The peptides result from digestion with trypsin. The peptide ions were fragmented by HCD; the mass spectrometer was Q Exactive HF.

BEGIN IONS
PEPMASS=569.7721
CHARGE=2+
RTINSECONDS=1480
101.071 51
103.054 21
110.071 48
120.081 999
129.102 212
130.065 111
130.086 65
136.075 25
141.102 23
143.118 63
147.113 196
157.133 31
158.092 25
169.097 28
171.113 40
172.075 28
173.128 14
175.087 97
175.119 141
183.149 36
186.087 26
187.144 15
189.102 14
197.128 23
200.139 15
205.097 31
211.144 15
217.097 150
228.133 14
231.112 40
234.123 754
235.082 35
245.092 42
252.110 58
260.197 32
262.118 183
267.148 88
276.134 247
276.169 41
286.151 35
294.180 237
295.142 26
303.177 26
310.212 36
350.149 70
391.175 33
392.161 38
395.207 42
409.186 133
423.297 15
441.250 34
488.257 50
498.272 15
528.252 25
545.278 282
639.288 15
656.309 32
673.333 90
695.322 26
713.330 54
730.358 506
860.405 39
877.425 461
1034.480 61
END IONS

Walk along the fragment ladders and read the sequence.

The 2+ precursor ion, m/z 569.7721, has neutral mass 1137.530 Da.

y series, reading in from the C-terminus, initial value water plus a proton (19.018):
y1 175.119: +156.101 = R
y2 303.177: +128.058 = Q
y4 488.257: +185.080 = a gap (could be A + N, or G + Q, in either order)
y5 545.278: +57.021 = G
y6 673.333: +128.055 = Q
y7 730.358: +57.025 = G
y8 877.425: +147.067 = F
Remainder from the last y ion to MH+: 261.11 = a gap (could be F + N, in either order)

For the b series, read from the N-terminus and start from a proton (1.007):
b2 262.118: +261.111 = a gap (could be F + N, in either order)
b3 409.186: +147.068 = F

Sequence with mass gaps: [261.111 Da]FGQG[185.080 Da]QR.

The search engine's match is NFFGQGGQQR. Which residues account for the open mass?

The gap of 261.111 is NF, calculated 261.111.
The gap of 185.080 is GQ, calculated 185.080.
Its calculated mass is 1137.532 Da, and the precursor gives 1137.530.

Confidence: 0.99
Peak annotations: 101.07 [imm Q], 120.08 [imm F], 158.09 [y1-NH3], 175.12 [y1], 186.09 [internal-GQ], 205.10 [internal-FG], 234.12 [a2], 245.09 [b2-NH3], 262.12 [b2], 267.15 [internal-FF-CO], 286.15 [y2-NH3], 295.14 [internal-FF], 303.18 [y2], 391.18 [b3-H2O], 392.16 [b3-NH3], 409.19 [b3], 488.26 [y4], 528.25 [y5-NH3], 545.28 [y5], 656.31 [y6-NH3], 673.33 [y6], 713.33 [y7-NH3], 730.36 [y7], 860.41 [y8-NH3], 877.43 [y8]